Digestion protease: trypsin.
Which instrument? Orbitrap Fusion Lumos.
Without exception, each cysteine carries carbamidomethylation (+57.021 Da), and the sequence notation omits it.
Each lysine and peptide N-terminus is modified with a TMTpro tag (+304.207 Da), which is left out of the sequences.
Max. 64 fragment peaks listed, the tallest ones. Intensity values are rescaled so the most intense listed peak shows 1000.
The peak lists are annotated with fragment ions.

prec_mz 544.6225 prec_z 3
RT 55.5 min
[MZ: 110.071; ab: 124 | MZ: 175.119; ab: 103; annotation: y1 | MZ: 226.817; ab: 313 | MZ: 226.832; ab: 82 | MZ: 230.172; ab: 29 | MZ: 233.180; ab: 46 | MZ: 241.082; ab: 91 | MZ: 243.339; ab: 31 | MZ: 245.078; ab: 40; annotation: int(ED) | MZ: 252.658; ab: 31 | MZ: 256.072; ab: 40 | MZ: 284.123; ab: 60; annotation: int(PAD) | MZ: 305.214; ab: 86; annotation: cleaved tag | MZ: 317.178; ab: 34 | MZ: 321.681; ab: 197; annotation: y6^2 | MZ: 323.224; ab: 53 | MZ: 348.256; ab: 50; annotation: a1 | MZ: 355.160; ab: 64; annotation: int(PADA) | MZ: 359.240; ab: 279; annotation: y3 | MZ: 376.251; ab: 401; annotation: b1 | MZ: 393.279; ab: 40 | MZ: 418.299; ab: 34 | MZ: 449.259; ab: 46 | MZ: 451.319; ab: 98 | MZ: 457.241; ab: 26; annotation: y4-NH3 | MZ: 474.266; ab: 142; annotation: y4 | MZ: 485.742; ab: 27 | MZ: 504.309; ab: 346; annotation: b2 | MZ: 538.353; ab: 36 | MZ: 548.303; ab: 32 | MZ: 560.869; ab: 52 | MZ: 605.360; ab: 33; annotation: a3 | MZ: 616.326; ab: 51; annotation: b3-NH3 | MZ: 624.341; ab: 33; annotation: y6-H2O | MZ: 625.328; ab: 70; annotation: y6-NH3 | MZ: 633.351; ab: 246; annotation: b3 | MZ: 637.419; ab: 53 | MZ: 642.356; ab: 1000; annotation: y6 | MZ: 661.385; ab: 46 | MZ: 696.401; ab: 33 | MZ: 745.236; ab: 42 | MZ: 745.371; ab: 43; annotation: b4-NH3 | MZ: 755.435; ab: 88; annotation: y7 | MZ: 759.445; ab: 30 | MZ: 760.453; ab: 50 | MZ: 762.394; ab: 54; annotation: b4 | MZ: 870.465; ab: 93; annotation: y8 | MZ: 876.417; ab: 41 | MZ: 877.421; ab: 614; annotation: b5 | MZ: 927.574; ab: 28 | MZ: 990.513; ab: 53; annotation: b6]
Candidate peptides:
  AQEEDLPADALR, 99%
Calculated monoisotopic mass: 1630.8487 Da
Share of listed intensity explained: 73%
Backbone bonds with an ion: 9 of 11
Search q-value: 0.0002